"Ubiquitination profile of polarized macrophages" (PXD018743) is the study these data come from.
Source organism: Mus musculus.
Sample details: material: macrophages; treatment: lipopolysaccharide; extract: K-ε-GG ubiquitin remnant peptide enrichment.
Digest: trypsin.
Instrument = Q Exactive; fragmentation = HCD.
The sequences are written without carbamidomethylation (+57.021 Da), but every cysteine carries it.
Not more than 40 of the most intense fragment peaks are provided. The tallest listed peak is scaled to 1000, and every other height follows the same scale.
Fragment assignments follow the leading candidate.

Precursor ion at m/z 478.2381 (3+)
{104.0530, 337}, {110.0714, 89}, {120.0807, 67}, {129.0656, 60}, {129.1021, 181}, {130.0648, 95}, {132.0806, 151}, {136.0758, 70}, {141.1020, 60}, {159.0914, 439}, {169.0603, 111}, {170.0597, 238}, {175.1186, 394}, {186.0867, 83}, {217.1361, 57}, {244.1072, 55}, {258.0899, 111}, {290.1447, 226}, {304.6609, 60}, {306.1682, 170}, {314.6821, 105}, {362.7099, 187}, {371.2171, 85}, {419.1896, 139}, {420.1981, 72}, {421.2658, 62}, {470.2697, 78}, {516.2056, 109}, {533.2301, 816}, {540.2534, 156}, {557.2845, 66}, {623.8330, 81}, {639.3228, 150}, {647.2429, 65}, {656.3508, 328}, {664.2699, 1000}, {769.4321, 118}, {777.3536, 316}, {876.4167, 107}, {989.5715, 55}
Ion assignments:
m/z 104.0530: imm(M)
m/z 129.0656: GA internal
m/z 159.0914: imm(W)
m/z 175.1186: y1
m/z 244.1072: b2
m/z 290.1447: y2
m/z 419.1896: y3
m/z 470.2697: GAK[GG]V internal
m/z 516.2056: y4-NH3
m/z 533.2301: y4
m/z 540.2534: b4-NH3
m/z 557.2845: b4
m/z 639.3228: b5-NH3
m/z 647.2429: y5-NH3
m/z 656.3508: b5
m/z 664.2699: y5
m/z 769.4321: b6
m/z 777.3536: y6
m/z 876.4167: y7
Shortlist:
#1 WGAK[GG]VIMNEDR (prob. 99%)
Elemental formula: C61H97N19O19S | Precursor error: -0.3 ppm | Explained intensity: 69% | Protein: Coagulation factor XIII A chain (F13a1, Q8BH61) | Protein positions: 131-141 | Neutral mass: 1431.692 Da | Order not shown by the fragments: W1-G2, A3-K4